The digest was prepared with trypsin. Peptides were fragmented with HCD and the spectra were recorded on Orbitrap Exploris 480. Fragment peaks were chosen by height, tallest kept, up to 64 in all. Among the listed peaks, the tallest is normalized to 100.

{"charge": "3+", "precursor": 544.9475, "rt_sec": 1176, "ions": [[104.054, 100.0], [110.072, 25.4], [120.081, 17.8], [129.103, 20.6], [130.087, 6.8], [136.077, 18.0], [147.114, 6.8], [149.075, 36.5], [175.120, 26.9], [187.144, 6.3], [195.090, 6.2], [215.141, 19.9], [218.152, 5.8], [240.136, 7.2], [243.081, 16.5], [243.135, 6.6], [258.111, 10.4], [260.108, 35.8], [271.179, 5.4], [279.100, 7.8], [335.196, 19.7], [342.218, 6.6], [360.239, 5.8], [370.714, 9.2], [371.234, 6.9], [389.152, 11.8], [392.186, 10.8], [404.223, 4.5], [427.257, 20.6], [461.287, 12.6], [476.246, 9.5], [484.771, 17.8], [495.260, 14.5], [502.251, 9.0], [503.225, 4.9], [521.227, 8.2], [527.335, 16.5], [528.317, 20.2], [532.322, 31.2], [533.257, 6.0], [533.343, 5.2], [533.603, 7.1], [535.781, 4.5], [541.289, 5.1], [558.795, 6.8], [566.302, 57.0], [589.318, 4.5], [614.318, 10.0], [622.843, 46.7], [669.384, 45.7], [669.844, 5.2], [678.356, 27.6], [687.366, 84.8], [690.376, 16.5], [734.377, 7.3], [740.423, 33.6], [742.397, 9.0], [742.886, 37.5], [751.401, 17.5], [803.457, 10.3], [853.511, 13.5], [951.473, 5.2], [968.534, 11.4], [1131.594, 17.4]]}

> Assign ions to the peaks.
  147.114 y1 +K
  360.239 y3 +GR
  461.287 y4 +T
  532.322 y5 +A
  669.384 y6 +H
  335.196 y6^2
  740.423 y7 +A
  370.714 y7^2
  853.511 y8 +L
  427.257 y8^2
  968.534 y9 +D
  484.771 y9^2
  1131.594 y10 +Y
  566.302 y10^2
  622.843 y11^2 +I
  687.366 y12^2 +E
  751.401 y13^2 +Q
  260.108 b2 +MQ
  389.152 b3 +E
  129.103 y1-H2O
  130.087 y1-NH3
  678.356 y12-H2O^2
  742.397 y13-H2O^2
  742.886 y13-NH3^2
  243.081 b2-NH3
  215.141 internal EI-CO
  243.135 internal EI
  258.111 internal QE
  279.100 internal YD
  392.186 internal IYD
  521.227 internal EIYD
  104.054 M immonium
  110.072 H immonium
  136.077 Y immonium

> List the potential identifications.
MQEIYDLAHATGRK 99%

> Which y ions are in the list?
y1, y3, y4, y5, y6, y7, y8, y9, y10, y11, y12 and y13.

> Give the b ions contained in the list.
b2 and b3.

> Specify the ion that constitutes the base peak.
Peak at m/z 104.054, assigned M immonium: the immonium ion of methionine.

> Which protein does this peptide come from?
Ribonuclease J (rnj, A0A4P6HYH5, Solidesulfovibrio carbinolicus), residues 237 to 250.